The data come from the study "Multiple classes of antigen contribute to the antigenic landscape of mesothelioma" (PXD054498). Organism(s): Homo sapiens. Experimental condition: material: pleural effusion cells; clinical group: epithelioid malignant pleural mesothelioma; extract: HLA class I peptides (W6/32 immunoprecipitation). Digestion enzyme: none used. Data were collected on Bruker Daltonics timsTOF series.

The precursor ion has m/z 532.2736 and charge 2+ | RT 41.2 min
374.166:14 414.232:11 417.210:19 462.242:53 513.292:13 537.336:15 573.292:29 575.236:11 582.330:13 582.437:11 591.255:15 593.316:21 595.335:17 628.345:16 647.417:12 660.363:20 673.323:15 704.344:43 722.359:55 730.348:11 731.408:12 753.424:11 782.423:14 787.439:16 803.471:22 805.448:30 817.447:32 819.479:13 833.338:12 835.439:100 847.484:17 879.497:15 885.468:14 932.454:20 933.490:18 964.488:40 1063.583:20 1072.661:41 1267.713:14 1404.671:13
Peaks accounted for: y5 593.316; y6 722.359; y7 835.439; y8 964.488; b6 673.323; b8 932.454; y6-H2O 704.344
ID: VELEMAKML
Confidence: 99%
Next best: -
Calculated mass: 1062.5453 Da; Explained intensity: 33%; Cleavages seen: 6 of 8; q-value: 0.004; Neutral mass: 1062.533 Da; Residues whose order the peaks leave open: M5-A6, K7-M8